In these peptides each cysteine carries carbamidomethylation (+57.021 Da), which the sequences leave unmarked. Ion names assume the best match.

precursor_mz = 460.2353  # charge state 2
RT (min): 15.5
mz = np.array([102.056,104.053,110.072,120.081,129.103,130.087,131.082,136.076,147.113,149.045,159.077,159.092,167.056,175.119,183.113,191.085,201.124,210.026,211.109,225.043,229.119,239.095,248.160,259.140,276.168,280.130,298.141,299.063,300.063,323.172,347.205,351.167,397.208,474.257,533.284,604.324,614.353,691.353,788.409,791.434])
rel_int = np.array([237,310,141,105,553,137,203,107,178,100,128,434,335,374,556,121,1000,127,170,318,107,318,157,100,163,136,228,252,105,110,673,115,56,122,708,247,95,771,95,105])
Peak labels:
175.119 y1
276.168 y2
347.205 y3
533.284 y4
604.324 y5
691.353 y6
229.119 b2
259.140 y2-NH3
211.109 b2-H2O
298.141 b3-H2O
102.056 a1
201.124 a2
131.082 internal SA-CO
159.077 internal SA
159.092 W immonium
First choice: EVSAWATR [almost certain]
Modifications: none; Theoretical neutral mass: 918.4559 Da; Explained intensity: 54%; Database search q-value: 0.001; Precursor neutral mass: 918.456 Da

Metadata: Sample source (organism): Homo sapiens. Sample conditions: strain: HEK293T; material: cell lysate; genotype: transient expression of GFP; treatment: GFP bait (control); medium: DMEM with 10% fetal bovine serum; extract: GFP-Trap pulldown. Proteolytic enzyme: trypsin. Instrument: Orbitrap Fusion Lumos; fragmentation: HCD.